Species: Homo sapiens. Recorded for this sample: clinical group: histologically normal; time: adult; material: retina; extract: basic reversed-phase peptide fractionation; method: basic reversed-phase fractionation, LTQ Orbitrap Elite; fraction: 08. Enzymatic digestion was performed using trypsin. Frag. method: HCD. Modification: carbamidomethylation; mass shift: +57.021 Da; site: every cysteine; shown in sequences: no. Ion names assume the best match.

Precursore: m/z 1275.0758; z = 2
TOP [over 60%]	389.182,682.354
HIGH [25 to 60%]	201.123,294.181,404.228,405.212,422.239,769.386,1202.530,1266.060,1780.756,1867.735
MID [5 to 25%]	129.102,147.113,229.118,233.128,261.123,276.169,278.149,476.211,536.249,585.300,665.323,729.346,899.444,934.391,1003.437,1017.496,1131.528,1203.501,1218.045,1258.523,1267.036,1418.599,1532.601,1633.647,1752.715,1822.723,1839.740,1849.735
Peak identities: 129.102 [y1-H2O], 147.113 [y1], 201.123 [a2], 229.118 [b2], 233.128 [int PY-CO], 261.123 [int PY], 276.169 [y2-H2O], 294.181 [y2], 389.182 [int PYQ], 404.228 [y3-H2O], 405.212 [y3-NH3], 422.239 [y3], 476.211 [int SPYQ], 536.249 [int PYQF], 585.300 [y4], 665.323 [y5-NH3], 682.354 [y5], 769.386 [y6], 934.391 [b17++], 1003.437 [y17++], 1017.496 [y8], 1202.530 [b11], 1266.060 [p-H2O++], 1418.599 [b13], 1780.756 [b16]
Candidates, best first:
* DILSDNSGREDSENTFSPYQFK 99%
Molecular formula: C109H161N29O42 | Theoretical neutral mass: 2548.1354 Da | Share of listed intensity explained: 73% | Protein match: Tyrosine-protein phosphatase non-receptor type 13 (PTPN13, Q12923) | Protein's organism: Homo sapiens | Residues the ladder does not order: D1-I2, L3-D5, N6-D11, S12-E13, T15-F16